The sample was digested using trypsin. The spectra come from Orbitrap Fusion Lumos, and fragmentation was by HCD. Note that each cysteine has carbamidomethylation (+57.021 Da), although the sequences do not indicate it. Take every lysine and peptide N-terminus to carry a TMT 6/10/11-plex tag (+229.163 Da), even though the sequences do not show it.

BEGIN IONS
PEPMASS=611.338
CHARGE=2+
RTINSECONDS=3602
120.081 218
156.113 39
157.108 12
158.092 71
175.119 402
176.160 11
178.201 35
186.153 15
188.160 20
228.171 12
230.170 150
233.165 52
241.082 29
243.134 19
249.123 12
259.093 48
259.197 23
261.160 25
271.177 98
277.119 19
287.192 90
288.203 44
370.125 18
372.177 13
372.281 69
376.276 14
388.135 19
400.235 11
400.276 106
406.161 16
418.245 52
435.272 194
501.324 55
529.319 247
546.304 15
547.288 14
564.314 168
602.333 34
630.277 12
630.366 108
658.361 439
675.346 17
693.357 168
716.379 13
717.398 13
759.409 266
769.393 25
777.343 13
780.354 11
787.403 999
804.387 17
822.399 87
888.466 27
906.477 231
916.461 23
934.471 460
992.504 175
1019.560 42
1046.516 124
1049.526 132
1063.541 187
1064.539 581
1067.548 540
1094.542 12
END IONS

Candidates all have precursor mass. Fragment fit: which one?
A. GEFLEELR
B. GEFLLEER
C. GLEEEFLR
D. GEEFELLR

Option C, GLEEEFLR.

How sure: firm, 99%
Assignments:
120.081 → immonium F
157.108 → y1-H2O
158.092 → y1-NH3
175.119 → y1
230.170 → intact tag
233.165 → int(FL-CO)
241.082 → int(EE-H2O)
243.134 → int(LE)
249.123 → int(EF-CO)
259.093 → int(EE)
259.197 → a1
261.160 → int(FL)
271.177 → y2-NH3
277.119 → int(EF)
287.192 → b1
288.203 → y2
370.125 → int(EEE-H2O)
372.177 → int(LEE)
372.281 → a2
388.135 → int(EEE)
400.276 → b2
406.161 → int(EEF)
418.245 → y3-NH3
435.272 → y3
501.324 → a3
529.319 → b3
546.304 → y4-H2O
547.288 → y4-NH3
564.314 → y4
602.333 → parent-H2O^2+
630.366 → a4
658.361 → b4
675.346 → y5-H2O
693.357 → y5
759.409 → a5
769.393 → b5-H2O
787.403 → b5
804.387 → y6-H2O
822.399 → y6
906.477 → a6
916.461 → b6-H2O
934.471 → b6